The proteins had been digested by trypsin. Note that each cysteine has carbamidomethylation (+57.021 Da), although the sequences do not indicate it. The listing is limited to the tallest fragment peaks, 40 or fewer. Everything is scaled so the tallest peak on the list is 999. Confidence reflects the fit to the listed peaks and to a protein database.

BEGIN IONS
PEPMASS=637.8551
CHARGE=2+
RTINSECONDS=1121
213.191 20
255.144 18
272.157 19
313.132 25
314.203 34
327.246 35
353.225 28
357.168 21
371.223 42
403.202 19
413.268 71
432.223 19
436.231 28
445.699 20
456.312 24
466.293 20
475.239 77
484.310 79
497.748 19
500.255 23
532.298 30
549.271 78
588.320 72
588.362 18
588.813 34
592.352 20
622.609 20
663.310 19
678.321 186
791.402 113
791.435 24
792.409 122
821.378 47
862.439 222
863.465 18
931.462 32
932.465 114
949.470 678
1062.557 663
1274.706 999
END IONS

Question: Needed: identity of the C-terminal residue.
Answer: Lysine (K).

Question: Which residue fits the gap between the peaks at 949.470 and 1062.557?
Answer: For a gap of 113.087, the match is leucine or isoleucine (L/I), with residue mass 113.084.

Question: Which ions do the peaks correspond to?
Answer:
mz,ion
549.271,y4
678.321,y5 +E
791.402,y6 +I
862.439,y7 +A
949.470,y8 +S
475.239,y8 2+
1062.557,y9 +I
588.320,y10 2+ +L
413.268,b4
484.310,b5 +A
931.462,y8-H2O
456.312,a5
1274.706,p
272.157,int ISA
314.203,int LIS

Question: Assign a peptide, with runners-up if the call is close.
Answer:
- VLISAIENCKK: high, 99%